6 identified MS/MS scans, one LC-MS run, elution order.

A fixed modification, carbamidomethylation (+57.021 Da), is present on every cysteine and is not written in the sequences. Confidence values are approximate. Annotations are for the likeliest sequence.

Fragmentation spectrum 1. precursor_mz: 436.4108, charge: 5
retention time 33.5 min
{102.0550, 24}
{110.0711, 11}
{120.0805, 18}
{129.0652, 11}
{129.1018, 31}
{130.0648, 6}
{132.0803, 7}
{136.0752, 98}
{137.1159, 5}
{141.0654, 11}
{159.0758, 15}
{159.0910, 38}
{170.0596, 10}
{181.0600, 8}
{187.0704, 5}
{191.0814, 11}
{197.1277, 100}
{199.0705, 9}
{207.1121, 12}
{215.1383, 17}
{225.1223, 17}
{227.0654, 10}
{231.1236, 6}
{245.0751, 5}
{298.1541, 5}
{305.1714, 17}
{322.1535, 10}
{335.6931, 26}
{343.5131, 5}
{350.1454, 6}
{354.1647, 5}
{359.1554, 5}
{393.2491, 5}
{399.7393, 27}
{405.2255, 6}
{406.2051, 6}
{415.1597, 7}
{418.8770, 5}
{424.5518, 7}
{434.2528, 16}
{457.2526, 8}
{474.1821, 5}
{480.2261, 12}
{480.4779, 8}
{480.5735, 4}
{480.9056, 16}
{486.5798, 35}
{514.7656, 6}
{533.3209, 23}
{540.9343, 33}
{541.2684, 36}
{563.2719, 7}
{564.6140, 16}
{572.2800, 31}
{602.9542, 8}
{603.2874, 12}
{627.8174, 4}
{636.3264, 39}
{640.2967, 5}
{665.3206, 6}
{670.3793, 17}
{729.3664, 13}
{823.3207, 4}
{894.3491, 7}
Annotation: 136.0752 = Y immonium; 636.3264 = y10²⁺; 159.0910 = W immonium; 541.2684 = y12³⁺+i; 486.5798 = y11³⁺; 540.9343 = y12³⁺; 129.1018 = y1-H2O; 572.2800 = y9²⁺; 399.7393 = y6²⁺; 335.6931 = y5²⁺; 102.0550 = a1; 533.3209 = y4; 670.3793 = y5; 305.1714 = y7³⁺; 215.1383 = a2; 225.1223 = b2-H2O; 564.6140 = y13³⁺; 434.2528 = y3; 159.0758 = internal-DA-CO; 729.3664 = y11²⁺; 603.2874 = y14³⁺+i; 110.0711 = H immonium; 227.0654 = internal-ED-H2O; 322.1535 = internal-YW-CO; 457.2526 = y7²⁺; 602.9542 = y14³⁺; 424.5518 = y10³⁺; 563.2719 = y9-H2O²⁺; 514.7656 = y8²⁺; 350.1454 = internal-YW; 354.1647 = b3-H2O; 359.1554 = internal-KDD; 343.5131 = y8³⁺; 187.0704 = internal-DA; 474.1821 = internal-KDDD; 245.0751 = internal-ED; 627.8174 = y10-NH3²⁺
Possible identities: {"ELEDAYWKDDDKHVMRK": "99%"}
Monoisotopic mass: 2177.0212 Da; Species: Homo sapiens; Precursor neutral mass: 2177.018 Da

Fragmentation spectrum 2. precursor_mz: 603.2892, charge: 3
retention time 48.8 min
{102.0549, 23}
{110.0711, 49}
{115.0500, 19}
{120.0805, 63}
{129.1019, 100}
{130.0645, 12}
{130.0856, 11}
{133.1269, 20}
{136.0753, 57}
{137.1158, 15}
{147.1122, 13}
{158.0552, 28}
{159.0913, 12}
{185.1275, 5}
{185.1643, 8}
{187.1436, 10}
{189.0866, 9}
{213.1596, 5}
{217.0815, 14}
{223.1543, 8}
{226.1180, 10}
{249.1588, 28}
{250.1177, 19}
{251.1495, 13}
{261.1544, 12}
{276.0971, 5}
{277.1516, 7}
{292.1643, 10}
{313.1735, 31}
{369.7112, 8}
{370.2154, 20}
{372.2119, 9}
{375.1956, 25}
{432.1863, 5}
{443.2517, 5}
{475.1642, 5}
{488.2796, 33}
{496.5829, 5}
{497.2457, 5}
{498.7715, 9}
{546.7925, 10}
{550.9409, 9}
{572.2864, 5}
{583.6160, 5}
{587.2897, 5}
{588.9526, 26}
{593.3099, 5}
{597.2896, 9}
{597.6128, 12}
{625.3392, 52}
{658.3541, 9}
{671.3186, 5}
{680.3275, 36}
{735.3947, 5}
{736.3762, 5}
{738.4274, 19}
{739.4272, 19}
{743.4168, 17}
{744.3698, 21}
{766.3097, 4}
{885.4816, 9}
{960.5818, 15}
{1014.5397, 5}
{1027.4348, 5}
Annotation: 129.1019 = y1-H2O; 120.0805 = F immonium; 136.0753 = Y immonium; 625.3392 = y5; 110.0711 = H immonium; 680.3275 = y11²⁺; 488.2796 = y4; 313.1735 = y5²⁺; 158.0552 = b1; 375.1956 = y3; 102.0549 = E immonium; 744.3698 = y12²⁺; 738.4274 = y6; 217.0815 = internal-SE; 251.1495 = internal-IH; 147.1122 = y1; 597.6128 = p-NH3³⁺; 261.1544 = y2; 130.0856 = y1-NH3; 292.1643 = internal-YK; 550.9409 = y13³⁺; 498.7715 = y8-H2O²⁺; 597.2896 = p-H2O³⁺; 189.0866 = internal-SE-CO; 885.4816 = y7; 369.7112 = y6²⁺; 223.1543 = internal-IH-CO; 496.5829 = y12³⁺; 572.2864 = y9²⁺; 671.3186 = y11-H2O²⁺; 432.1863 = b3-NH3; 475.1642 = internal-SEEE; 443.2517 = y7²⁺; 1014.5397 = y8
Possible identities: {"(carb)-NYKSEEEFIHINNK": "99%"}
Monoisotopic mass: 1806.8537 Da; Species: Homo sapiens; Precursor neutral mass: 1806.846 Da

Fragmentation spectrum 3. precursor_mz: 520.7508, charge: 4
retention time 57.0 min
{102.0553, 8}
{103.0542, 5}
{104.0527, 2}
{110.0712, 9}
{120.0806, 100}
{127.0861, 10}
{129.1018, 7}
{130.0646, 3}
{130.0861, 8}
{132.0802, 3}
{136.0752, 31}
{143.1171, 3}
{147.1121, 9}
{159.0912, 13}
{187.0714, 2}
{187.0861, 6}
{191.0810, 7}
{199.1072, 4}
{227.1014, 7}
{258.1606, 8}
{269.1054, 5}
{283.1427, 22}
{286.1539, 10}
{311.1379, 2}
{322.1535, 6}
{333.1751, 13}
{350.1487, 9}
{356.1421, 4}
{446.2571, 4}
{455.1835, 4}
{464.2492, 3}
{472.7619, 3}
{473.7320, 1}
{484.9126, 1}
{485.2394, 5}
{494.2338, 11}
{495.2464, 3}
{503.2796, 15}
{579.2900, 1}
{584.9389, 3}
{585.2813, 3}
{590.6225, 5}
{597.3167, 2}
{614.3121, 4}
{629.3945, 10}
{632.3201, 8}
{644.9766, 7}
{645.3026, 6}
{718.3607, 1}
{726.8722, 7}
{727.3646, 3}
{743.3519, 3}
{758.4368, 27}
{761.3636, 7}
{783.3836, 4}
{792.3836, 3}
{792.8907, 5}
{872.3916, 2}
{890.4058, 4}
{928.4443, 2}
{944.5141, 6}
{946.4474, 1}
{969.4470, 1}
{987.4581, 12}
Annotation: 120.0806 = F immonium; 136.0752 = Y immonium; 283.1427 = a2; 503.2796 = y5; 159.0912 = W immonium; 333.1751 = y3; 987.4581 = y9; 494.2338 = y9²⁺; 350.1487 = internal-YW; 110.0712 = H immonium; 147.1121 = y1; 102.0553 = E immonium; 632.3201 = y6; 130.0861 = y1-NH3; 761.3636 = y7; 726.8722 = y13²⁺; 129.1018 = y1-H2O; 644.9766 = y16³⁺; 227.1014 = internal-PE; 645.3026 = b16³⁺; 322.1535 = internal-YW-CO; 269.1054 = internal-MH; 590.6225 = y15³⁺; 792.8907 = y14²⁺+i; 356.1421 = internal-PEE; 614.3121 = y6-H2O; 446.2571 = y4; 783.3836 = y14-H2O²⁺; 199.1072 = internal-PE-CO; 890.4058 = y8; 455.1835 = internal-WMH; 743.3519 = y7-H2O; 792.3836 = y14²⁺; 187.0714 = internal-EG; 872.3916 = y8-H2O; 104.0527 = M immonium; 311.1379 = b2; 718.3607 = y13-NH3²⁺; 969.4470 = y9-H2O; 484.9126 = y13³⁺
Possible identities: {"FYWMHSKLPEEEGLGEK": "99%"}
Monoisotopic mass: 2078.9772 Da; Species: Homo sapiens; Precursor neutral mass: 2078.974 Da

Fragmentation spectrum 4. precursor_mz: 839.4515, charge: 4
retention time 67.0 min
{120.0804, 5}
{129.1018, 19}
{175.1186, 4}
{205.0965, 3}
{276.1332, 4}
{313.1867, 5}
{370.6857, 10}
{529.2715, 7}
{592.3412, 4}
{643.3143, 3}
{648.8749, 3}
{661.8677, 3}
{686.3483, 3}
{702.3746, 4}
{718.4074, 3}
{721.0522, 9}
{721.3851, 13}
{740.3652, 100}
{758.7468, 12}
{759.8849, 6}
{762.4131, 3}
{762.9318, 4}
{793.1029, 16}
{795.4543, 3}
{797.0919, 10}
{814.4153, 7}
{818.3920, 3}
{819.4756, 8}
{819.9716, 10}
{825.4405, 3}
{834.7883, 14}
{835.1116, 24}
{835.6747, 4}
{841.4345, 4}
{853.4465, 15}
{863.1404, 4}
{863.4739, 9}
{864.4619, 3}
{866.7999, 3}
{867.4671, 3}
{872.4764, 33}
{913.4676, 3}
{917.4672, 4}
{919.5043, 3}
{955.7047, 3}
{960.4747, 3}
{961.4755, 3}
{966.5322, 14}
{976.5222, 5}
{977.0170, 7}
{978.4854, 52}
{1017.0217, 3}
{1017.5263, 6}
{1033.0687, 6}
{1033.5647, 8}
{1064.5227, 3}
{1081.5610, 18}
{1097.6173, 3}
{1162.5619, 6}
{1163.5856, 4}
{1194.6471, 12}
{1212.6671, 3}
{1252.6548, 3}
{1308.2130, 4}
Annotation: 740.3652 = y6; 978.4854 = b8; 872.4764 = b23³⁺; 1081.5610 = y9; 793.1029 = y21³⁺; 853.4465 = y7; 966.5322 = y8; 834.7883 = b22³⁺; 721.3851 = b19³⁺+i; 1194.6471 = y10; 758.7468 = b20³⁺; 370.6857 = y6²⁺; 797.0919 = b21³⁺; 721.0522 = b19³⁺; 1033.5647 = y18²⁺+i; 529.2715 = y4; 977.0170 = y17²⁺+i; 1017.5263 = b18²⁺+i; 759.8849 = b13²⁺; 1162.5619 = b10; 1033.0687 = y18²⁺; 313.1867 = internal-PSK; 976.5222 = y17²⁺; 1308.2130 = b23²⁺; 175.1186 = y1; 702.3746 = b12²⁺; 1017.0217 = b18²⁺; 661.8677 = y11²⁺; 718.4074 = y12²⁺; 762.4131 = b6; 643.3143 = y5; 1064.5227 = y9-NH3; 960.4747 = b17²⁺
Possible identities: {"IRYESLTDPSKLDSGKELKIDIIPNPQER": "99%"}
Monoisotopic mass: 3353.7831 Da; Precursor neutral mass: 3353.777 Da

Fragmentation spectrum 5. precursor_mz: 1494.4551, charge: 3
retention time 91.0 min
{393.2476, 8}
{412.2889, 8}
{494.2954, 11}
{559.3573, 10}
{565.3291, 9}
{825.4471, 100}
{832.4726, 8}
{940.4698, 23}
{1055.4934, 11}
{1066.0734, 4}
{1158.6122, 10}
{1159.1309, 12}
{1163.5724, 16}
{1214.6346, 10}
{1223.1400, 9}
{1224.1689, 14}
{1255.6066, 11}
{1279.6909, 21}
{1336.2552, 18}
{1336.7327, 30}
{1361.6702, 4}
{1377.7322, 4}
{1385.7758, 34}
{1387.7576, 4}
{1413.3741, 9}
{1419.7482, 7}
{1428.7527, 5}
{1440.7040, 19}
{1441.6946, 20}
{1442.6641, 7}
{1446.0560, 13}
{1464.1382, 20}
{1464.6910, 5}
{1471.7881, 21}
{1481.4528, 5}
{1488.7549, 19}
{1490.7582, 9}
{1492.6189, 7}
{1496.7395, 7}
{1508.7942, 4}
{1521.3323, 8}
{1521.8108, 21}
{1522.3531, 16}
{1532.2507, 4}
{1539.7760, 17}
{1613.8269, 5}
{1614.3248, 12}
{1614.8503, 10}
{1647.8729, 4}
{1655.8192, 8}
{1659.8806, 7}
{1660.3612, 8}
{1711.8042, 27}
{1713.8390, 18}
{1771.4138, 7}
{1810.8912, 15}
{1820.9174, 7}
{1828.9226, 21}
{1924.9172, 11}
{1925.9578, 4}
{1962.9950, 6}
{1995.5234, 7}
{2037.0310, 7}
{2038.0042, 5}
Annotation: 825.4471 = y7; 1385.7758 = b24²⁺; 1711.8042 = y16; 940.4698 = y8; 1828.9226 = b33²⁺; 1279.6909 = b22²⁺; 1471.7881 = b26²⁺; 1488.7549 = p-NH3³⁺; 1440.7040 = y13; 1336.2552 = b23²⁺; 1539.7760 = y14; 1163.5724 = b10; 1810.8912 = y17; 494.2954 = y4; 1255.6066 = y11; 1055.4934 = y9; 559.3573 = b5; 1158.6122 = b20²⁺; 1214.6346 = b21-NH3²⁺; 1223.1400 = b21²⁺; 565.3291 = y5; 1521.3323 = b27²⁺; 393.2476 = y3; 412.2889 = b4; 832.4726 = b7; 1419.7482 = b12; 1771.4138 = b32²⁺; 2037.0310 = y19; 1659.8806 = y30²⁺; 1066.0734 = b18²⁺; 1361.6702 = y25²⁺
Possible identities: {"KAVLFCLSEDKKNIILEEGKEILVGDVGQTVDDPYATFVK": "99%"}
Monoisotopic mass: 4480.3451 Da; Species: Homo sapiens; Precursor neutral mass: 4480.343 Da

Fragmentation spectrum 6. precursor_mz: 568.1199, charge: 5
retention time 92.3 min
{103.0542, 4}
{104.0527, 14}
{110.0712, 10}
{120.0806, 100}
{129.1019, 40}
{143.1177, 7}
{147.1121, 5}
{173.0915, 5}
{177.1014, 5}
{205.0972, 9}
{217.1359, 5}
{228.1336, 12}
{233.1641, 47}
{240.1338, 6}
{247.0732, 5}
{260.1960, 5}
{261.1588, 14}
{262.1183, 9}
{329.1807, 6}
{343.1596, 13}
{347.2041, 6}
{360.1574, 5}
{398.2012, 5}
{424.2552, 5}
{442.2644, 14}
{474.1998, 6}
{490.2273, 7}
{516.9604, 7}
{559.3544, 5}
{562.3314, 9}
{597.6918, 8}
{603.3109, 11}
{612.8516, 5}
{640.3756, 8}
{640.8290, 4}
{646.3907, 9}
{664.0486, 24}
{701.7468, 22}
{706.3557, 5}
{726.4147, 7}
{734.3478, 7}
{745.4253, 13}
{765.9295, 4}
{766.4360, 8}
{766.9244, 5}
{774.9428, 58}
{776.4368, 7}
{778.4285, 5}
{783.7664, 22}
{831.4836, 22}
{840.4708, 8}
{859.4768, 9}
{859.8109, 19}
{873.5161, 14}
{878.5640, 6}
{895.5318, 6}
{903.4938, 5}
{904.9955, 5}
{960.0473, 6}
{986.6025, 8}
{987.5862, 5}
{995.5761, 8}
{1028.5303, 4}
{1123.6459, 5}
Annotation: 120.0806 = F immonium; 774.9428 = y14²⁺; 233.1641 = a2; 129.1019 = y1-H2O; 664.0486 = y18³⁺; 783.7664 = y21³⁺; 701.7468 = y19³⁺; 831.4836 = y15²⁺; 859.8109 = b24³⁺; 442.2644 = internal-LAEK; 261.1588 = b2; 873.5161 = y8; 104.0527 = M immonium; 343.1596 = internal-GGLD; 745.4253 = y20³⁺; 228.1336 = internal-NL; 603.3109 = b6; 110.0712 = H immonium; 562.3314 = y10²⁺; 205.0972 = internal-FG; 859.4768 = y24³⁺; 646.3907 = y6; 262.1183 = internal-FGG; 986.6025 = y9; 995.5761 = y18²⁺; 840.4708 = y23³⁺; 766.4360 = y14-NH3²⁺; 640.3756 = y17³⁺; 516.9604 = y14³⁺; 734.3478 = b7; 726.4147 = y13²⁺; 895.5318 = y16²⁺; 960.0473 = y17²⁺; 329.1807 = internal-AEK; 260.1960 = y2; 147.1121 = y1; 1123.6459 = y10; 360.1574 = internal-LDM; 247.0732 = internal-DM; 559.3544 = y5; 177.1014 = internal-FG-CO; 706.3557 = a7; 612.8516 = y11²⁺; 765.9295 = y14-H2O²⁺
Possible identities: {"IFGGLDMLAEKLPNLTHLNLSGNKLK": "99%"}
Monoisotopic mass: 2835.5681 Da; Species: Homo sapiens; Precursor neutral mass: 2835.563 Da

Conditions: The sample originates from Homo sapiens. Sample conditions: extract: whole proteome; method: triplex SILAC (light/medium/heavy), basic reversed-phase fractionation, Q Exactive; silac mix: light lenalidomide 1 uM, medium lenalidomide 10 uM, heavy DMSO; fraction: 15. For digestion, trypsin was used. Ion dissociation was performed by HCD.